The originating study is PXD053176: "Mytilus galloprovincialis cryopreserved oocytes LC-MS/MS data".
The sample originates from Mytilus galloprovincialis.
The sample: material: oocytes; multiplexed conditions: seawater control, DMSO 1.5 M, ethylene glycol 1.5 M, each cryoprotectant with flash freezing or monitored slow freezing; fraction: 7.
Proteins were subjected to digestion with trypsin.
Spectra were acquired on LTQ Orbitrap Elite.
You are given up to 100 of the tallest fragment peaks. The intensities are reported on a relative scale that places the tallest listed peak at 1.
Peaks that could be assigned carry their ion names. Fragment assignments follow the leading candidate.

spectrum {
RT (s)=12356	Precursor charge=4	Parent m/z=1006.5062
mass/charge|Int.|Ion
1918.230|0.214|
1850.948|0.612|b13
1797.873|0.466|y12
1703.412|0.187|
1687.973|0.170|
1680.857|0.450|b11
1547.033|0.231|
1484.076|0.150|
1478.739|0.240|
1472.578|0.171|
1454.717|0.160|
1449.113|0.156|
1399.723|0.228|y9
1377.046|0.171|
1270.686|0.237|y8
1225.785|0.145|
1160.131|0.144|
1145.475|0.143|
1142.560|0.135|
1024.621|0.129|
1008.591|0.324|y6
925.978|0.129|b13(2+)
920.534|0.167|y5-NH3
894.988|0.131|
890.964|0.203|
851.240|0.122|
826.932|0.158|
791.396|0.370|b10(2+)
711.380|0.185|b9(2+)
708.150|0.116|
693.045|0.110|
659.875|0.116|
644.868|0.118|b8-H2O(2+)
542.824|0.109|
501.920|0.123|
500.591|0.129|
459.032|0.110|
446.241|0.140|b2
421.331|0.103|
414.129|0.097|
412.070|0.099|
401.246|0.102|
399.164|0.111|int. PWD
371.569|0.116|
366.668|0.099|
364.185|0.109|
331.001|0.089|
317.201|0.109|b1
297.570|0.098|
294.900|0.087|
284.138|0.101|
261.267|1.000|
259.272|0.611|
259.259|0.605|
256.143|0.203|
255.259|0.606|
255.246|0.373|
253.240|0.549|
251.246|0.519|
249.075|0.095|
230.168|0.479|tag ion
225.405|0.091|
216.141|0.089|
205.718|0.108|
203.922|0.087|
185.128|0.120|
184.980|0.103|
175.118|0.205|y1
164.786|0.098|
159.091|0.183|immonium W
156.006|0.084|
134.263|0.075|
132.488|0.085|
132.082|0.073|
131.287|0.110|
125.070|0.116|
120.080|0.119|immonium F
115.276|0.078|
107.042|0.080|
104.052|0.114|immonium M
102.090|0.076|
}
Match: [TMT6plex]-SELGGK[TMT6plex]FEDC[Carbamidomethyl]VVALMMPWDEFDAYELK[TMT6plex]R, 90%
Modifications: a TMT 6/10/11-plex tag on the N-terminus, a TMT 6/10/11-plex tag on K6, carbamidomethylation on C10 and a TMT 6/10/11-plex tag on K27
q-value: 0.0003
Protein match: Annexin (MGAL_10B077544, A0A8B6CAA6)
Residues: 225-252
Protein's organism: Mytilus galloprovincialis
Order not fixed by the main ion series: L3-D9, V12-A13, L14-M16, P17-D19, F21-D22, A23-K27